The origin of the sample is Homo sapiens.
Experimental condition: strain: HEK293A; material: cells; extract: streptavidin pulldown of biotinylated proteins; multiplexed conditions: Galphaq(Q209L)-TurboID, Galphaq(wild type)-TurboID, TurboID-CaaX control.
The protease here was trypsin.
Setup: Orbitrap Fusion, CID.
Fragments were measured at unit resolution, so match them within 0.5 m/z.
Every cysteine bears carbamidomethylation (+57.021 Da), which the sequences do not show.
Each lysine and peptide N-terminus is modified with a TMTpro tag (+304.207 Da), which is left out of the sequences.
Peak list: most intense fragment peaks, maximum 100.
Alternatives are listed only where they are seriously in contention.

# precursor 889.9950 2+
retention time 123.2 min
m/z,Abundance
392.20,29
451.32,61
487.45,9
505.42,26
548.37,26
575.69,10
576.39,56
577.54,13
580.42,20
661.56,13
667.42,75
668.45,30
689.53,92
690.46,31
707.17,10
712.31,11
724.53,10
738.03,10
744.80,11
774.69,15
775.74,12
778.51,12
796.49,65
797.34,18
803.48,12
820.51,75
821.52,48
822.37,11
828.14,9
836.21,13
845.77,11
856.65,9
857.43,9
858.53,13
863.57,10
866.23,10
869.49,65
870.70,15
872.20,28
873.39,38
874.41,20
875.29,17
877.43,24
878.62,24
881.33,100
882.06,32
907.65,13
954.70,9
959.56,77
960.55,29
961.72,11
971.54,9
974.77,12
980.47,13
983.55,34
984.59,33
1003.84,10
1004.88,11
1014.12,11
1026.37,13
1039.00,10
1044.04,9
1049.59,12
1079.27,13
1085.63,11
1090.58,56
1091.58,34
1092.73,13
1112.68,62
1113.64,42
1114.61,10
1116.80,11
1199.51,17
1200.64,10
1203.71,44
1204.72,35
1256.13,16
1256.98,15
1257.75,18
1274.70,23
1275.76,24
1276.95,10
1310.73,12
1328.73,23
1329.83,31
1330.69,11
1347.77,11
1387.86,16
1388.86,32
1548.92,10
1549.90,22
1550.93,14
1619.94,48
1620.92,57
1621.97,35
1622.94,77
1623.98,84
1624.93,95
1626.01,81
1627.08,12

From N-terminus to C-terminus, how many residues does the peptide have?
Residue count: 10.

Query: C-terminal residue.
K, that is, lysine.

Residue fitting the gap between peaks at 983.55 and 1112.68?
With a residue mass of 129.04, glutamate (E) matches the gap of 129.13.

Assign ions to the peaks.
y1 (451.32) | y2 (580.42) | y3 (667.42) | y4 (796.49) | y5 (959.56) | y6 (1090.58) | y7 (1203.71) | y8 (1274.70) | y9 (1387.86) | b1 (392.20) | b2 (505.42) | b3 (576.39) | b4 (689.53) | b5 (820.51) | b6 (983.55) | b7 (1112.68) | b9 (1328.73) | y4-H2O (778.51) | b2-H2O (487.45) | b9-H2O (1310.73) | a3 (548.37) | a4 (661.56) | precursor-H2O++ (881.33) | b3 isotope (577.54) | y3 isotope (668.45) | b4 isotope (690.46) | y4 isotope (797.34) | b5 isotope (821.52) | y5 isotope (960.55) | y6 isotope (1091.58) | b7 isotope (1113.64) | y7 isotope (1204.72)

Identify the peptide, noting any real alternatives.
SLALMYESEK
Estimated confidence: 99%